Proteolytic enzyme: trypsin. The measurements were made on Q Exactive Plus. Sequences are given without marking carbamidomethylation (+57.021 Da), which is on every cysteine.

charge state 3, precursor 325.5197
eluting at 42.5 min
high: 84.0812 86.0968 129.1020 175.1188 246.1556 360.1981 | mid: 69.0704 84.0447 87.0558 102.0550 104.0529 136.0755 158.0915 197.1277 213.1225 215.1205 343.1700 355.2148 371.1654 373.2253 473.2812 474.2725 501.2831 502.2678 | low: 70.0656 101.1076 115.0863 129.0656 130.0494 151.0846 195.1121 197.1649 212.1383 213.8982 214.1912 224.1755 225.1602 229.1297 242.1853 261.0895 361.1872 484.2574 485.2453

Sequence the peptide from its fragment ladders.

The 3+ precursor at m/z 325.5197 corresponds to a neutral mass of 973.537 Da.

Starting from water plus a proton (19.018), the y series reads from the C-terminus:
y1 175.1188: +156.1010 = R
y2 246.1556: +71.0368 = A
y3 360.1981: +114.0425 = N
y4 473.2812: +113.0831 = L/I
Last y ion to whole peptide (MH+): 501.26 = a gap (residues unknown)

b series | from N-terminus | start H+ (1.007):
b2 242.1853: +241.1780 = a gap that fits K + L/I (order open)
b3 373.2253: +131.0400 = M
b4 502.2678: +129.0425 = E

So far the sequence reads <gap 241.1780>MELNAR, with masses in place of the unread parts. L is written for L/I.

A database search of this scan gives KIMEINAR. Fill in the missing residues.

KI accounts for the 241.1780 gap (calc. 241.179).
Peptide mass: 973.538 Da (calculated).

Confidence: 99%
Identified fragments:
- 175.1188: y1
- 246.1556: y2
- 360.1981: y3
- 473.2812: y4
- 242.1853: b2
- 373.2253: b3
- 502.2678: b4
- 158.0915: y1-NH3
- 229.1297: y2-NH3
- 343.1700: y3-NH3
- 224.1755: b2-H2O
- 225.1602: b2-NH3
- 355.2148: b3-H2O
- 484.2574: b4-H2O
- 485.2453: b4-NH3
- 101.1076: a1
- 214.1912: a2
- 474.2725: a4
- 261.0895: internal-ME
- 84.0447: imm. E-H2O
- 84.0812: imm. K-NH3
- 86.0968: imm. L/I
- 87.0558: imm. N
- 102.0550: imm. E
- 104.0529: imm. M